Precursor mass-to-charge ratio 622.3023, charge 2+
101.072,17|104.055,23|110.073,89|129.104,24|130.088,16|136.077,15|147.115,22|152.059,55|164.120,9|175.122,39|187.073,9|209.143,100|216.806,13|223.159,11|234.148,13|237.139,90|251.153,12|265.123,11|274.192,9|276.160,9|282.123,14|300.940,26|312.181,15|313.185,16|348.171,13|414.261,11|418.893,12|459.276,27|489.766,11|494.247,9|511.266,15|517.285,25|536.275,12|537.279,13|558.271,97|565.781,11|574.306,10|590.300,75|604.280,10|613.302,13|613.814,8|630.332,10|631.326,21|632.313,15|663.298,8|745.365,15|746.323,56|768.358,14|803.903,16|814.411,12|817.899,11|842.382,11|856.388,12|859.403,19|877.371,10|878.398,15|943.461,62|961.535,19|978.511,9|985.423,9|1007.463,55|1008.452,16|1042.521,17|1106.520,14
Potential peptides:
- HVEM(ox)VDVNER, probability 90%
Modified residues: oxidation on M4
Precursor error: +19.1 ppm
Matched intensity: 41%
Cleavages seen: 5 of 9
Residues the ladder does not order: E3-V5, V7-E9
Annotated peaks: y1 at 175.122, y4 at 517.285, y5 at 632.313, y8 at 1007.463, y9 at 1106.520, b2 at 237.139, y8-64 at 943.461, b3-18 at 348.171, a2 at 209.143, precursor-64^2 at 590.300, precursor-18^2 at 613.302, imm. M at 104.055, imm. H at 110.073

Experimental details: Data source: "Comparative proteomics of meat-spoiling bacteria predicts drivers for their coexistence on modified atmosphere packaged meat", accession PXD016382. Experimental condition: material: bacterial cells; medium: meat simulation medium; time: exponential growth phase. Peptides were generated by digestion with trypsin. How were the spectra acquired? On Q Exactive HF-X, using HCD.